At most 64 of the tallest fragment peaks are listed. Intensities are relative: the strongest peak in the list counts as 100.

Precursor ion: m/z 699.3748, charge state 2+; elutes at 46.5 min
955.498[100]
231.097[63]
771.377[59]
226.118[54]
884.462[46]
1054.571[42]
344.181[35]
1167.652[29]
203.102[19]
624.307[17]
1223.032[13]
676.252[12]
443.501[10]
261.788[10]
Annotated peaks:
ion	m/z
y8	955.498
b2	231.097
y6	771.377
y7	884.462
y9	1054.571
b3	344.181
y10	1167.652
a2	203.102
y5	624.307
Plausible peptides: {"TELVALFNTYAR": "99%"}
Modified residues: none
Molecular formula: C64H100N16O19
Monoisotopic mass: 1396.7351 Da
Mass error: -0.0 ppm
Matched intensity: 81%
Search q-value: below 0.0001
Protein match: Endoplasmic oxidoreductin-1 (CTHT_0058530, G0SCV7)
Protein positions: 461-472
Species: Chaetomium thermophilum
Order not shown by the fragments: T1-E2, N8-R12

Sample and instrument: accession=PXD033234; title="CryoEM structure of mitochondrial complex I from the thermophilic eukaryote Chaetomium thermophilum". Derived from Thermochaetoides thermophila. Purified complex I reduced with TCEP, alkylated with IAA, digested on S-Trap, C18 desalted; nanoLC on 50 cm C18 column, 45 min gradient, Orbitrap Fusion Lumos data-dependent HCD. Recorded for this sample: material: purified mitochondrial complex I. Proteolysis: trypsin. Instrument: Orbitrap Fusion Lumos (fragmentation by HCD).